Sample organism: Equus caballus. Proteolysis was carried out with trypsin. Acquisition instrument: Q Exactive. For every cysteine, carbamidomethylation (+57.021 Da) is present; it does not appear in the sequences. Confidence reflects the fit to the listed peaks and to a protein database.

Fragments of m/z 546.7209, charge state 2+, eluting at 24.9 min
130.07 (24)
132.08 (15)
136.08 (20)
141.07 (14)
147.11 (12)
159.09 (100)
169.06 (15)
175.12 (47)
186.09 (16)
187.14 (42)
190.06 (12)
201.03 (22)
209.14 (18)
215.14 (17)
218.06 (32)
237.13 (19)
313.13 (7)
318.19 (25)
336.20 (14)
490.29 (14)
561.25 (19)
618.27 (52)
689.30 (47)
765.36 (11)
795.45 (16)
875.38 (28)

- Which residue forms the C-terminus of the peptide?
  Arginine (R)

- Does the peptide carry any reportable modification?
  None.

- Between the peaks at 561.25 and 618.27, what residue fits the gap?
  They sit 57.02 apart, and that matches glycine (G) (residue mass 57.02).

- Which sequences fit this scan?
  GCWAGPCER
Probability: 0.99

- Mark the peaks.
  159.09 (imm. W), 175.12 (y1), 190.06 (a2), 218.06 (b2), 561.25 (y4), 618.27 (y5), 689.30 (y6), 875.38 (y7)

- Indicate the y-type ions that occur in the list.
  y1, y4, y5, y6 and y7.

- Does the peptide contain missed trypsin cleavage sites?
  No missed sites.